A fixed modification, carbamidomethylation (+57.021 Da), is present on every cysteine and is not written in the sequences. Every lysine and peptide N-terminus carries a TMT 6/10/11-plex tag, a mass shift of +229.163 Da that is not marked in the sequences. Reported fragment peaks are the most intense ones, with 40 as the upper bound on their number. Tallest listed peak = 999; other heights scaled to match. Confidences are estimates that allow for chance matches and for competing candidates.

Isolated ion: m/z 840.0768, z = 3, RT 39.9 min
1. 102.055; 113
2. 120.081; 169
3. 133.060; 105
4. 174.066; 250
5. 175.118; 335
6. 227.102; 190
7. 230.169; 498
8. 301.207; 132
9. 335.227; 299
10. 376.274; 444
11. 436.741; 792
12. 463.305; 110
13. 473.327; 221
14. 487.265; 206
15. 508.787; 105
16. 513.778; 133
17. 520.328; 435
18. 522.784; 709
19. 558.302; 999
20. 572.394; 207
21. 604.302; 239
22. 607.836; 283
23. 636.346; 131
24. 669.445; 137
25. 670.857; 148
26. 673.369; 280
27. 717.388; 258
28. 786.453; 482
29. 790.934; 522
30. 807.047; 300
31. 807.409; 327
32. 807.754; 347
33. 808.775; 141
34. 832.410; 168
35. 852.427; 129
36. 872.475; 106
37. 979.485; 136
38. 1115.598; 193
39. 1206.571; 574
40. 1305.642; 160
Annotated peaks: b10++ 558.302, b7++ 436.741, b9++ 522.784, y11-H3PO4 1206.571, tag ion 230.169, y1 175.118, prec-H3PO4+++ 807.409, b11++ 607.836, y6 717.388, y5 604.302, b8++ 487.265, b10 1115.598, immonium F 120.081, y7 832.410, y12-H3PO4 1305.642, b13-H3PO4++ 670.857, y8 979.485, b9-H2O++ 513.778, b12++ 636.346, b16-H3PO4++ 852.427, b7 872.475
Candidates:
- RGTGGVDTAAVGS[+79.9663]TFDISNLDR [0.90]
- RGTGGVDTAAVGST[+79.9663]FDISNLDR [0.05]
Mods: phosphorylation on S13
Chemical formula: C99[13C]4H170N30[15N]O40P
Monoisotopic mass: 2517.2064 Da
Error: +0.9 ppm
Intensity explained: 58%
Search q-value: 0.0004
Protein: Creatine kinase U-type, mitochondrial (ckmt1, Q7ZUN7)
Taxon: Danio rerio
Neutral mass: 2517.209 Da

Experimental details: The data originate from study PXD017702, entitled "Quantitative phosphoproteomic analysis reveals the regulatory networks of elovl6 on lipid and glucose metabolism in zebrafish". This sample is of Danio rerio origin. The study asks how loss of the fatty acid elongase elovl6 rewires lipid and glucose metabolism in zebrafish liver. Livers of wild-type and elovl6 knockout fish (three fish pooled per sample, three samples per genotype) were analysed by transcriptomics, TMT proteomics and TMT phosphoproteomics. These runs are high-pH fractions of one TMT-labelled, phosphopeptide-enriched pool holding both genotypes. Recorded for this sample: material: liver; extract: IMAC phosphopeptide enrichment; tmt mix: wild type and elovl6 knockout livers. Enzyme: trypsin. Spectra were recorded on Q Exactive Plus using HCD fragmentation.